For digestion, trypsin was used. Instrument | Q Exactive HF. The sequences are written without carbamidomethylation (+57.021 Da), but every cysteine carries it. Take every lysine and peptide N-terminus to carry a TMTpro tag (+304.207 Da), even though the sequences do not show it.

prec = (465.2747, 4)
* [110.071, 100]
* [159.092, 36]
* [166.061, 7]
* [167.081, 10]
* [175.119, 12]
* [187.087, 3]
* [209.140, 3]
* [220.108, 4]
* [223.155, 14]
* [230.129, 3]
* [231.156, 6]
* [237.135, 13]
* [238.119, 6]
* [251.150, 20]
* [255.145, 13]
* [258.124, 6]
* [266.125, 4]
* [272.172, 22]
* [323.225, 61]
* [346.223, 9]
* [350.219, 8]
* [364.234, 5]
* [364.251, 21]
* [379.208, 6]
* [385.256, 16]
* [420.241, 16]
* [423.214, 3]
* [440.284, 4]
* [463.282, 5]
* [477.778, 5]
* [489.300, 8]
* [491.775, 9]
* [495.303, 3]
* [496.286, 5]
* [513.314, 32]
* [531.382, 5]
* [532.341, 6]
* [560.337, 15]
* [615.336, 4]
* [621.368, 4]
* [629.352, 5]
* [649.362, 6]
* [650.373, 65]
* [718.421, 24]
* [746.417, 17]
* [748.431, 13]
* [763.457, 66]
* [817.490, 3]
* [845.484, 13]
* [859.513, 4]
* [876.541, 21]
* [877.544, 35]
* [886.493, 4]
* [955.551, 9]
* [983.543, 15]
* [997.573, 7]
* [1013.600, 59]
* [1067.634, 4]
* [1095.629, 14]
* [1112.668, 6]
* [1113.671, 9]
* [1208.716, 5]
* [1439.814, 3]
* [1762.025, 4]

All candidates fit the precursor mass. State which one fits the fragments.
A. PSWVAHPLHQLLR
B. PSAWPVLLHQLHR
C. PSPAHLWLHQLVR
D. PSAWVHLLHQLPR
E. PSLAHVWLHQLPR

D

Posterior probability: 99%
Ions assigned: y1 +R (175.12) | y2 +P (272.17) | y3 +L (385.26) | y4 +Q (513.31) | y5 +H (650.37) | y6 +L (763.46) | y7 +L (876.54) | y8 +H (1013.60) | y9 +V (1112.67) | b2 +PS (489.30) | b3 +A (560.34) | b4 +W (746.42) | b5 +V (845.48) | b6++ +H (491.78) | b7 +L (1095.63) | b8 +L (1208.72) | y2-NH3 (255.15) | y4-H2O (495.30) | y4-NH3 (496.29) | y7-NH3 (859.51) | a3 (532.34) | a4 (718.42) | a5 (817.49) | a7 (1067.63) | int. VH-CO (209.14) | int. HL-CO (223.16) | int. AW-CO (230.13) | int. VH (237.14) | int. HL (251.15) | int. AW (258.12) | int. HQ (266.13) | int. VHL (350.22) | int. HLL (364.23) | int. LHQ (379.21) | int. WVH (423.21) | Imm-H (110.07) | Imm-W (159.09)